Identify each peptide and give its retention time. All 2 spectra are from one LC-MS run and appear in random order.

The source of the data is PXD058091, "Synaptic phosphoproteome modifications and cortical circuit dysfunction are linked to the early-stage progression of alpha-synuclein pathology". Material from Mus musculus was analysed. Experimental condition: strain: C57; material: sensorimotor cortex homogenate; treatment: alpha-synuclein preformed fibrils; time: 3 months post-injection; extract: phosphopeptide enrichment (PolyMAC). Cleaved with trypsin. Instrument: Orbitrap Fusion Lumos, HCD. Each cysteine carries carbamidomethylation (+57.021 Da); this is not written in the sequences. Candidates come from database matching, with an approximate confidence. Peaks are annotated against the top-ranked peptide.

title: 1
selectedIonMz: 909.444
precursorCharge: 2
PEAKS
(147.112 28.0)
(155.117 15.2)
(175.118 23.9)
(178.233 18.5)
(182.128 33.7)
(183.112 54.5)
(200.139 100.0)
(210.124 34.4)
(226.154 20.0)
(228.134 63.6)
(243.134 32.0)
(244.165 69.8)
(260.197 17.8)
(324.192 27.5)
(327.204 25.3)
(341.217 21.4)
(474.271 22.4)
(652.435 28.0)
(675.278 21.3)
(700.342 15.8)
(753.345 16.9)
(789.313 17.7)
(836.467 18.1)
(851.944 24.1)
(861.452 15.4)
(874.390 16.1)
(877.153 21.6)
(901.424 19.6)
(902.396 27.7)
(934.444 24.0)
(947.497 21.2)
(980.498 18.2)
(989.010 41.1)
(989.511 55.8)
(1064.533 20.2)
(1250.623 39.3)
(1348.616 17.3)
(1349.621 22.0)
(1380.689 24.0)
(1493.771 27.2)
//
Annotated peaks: y1 (147.11), y2 (244.17), y5 (700.34), y7 (934.44), y11 (1348.62), b2 (228.13), b3 (341.22), y2-H2O (226.15), y3-H3PO4 (327.20), y4-H3PO4 (474.27), y7-H3PO4 (836.47), b2-H2O (210.12), b3-NH3 (324.19), b7-H2O (753.35), a2 (200.14), int. LE (243.13), y11 isotope (1349.62)
Candidate sequences:
1. QVLEGEDIAYKFT[Phospho]PK (confidence 0.99)
Elution time: 61.0 minutes

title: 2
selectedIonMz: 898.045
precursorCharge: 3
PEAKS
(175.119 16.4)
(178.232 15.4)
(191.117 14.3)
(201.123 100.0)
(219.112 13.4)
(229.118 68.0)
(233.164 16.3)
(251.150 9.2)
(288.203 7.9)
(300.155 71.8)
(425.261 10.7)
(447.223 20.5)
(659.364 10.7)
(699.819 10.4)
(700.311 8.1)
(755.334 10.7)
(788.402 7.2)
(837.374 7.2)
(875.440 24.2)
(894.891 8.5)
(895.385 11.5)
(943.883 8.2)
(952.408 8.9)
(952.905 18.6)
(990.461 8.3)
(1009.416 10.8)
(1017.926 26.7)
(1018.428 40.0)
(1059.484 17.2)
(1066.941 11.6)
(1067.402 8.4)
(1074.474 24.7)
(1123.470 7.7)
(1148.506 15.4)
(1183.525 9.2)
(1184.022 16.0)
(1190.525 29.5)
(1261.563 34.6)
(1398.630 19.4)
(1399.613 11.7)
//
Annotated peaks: y1 (175.12), y2 (288.20), y3 (425.26), y5 (659.36), y6 (788.40), y7 (875.44), y8 (990.46), y15++ (943.88), b2 (229.12), b3 (300.16), b4 (447.22), y9-H3PO4 (1059.48), y10-H3PO4 (1190.53), y11-H3PO4 (1261.56), y12-H3PO4 (1398.63), y12-H3PO4++ (699.82), y14-H3PO4++ (837.37), y15-H3PO4++ (894.89), y16-H3PO4++ (952.41), y17-H3PO4++ (1017.93), y18-H3PO4++ (1074.47), y20-H3PO4++ (1183.53), a2 (201.12), int. AF-CO (191.12), int. AF (219.11), int. HL (251.15), y15-H3PO4++ isotope (895.39), y16-H3PO4++ isotope (952.91), y17-H3PO4++ isotope (1018.43), y20-H3PO4++ isotope (1184.02)
Candidate sequences:
1. DIAFIMDDFQHAMS[Phospho]DSEAYHLR (confidence 0.99)
Elution time: 97.3 minutes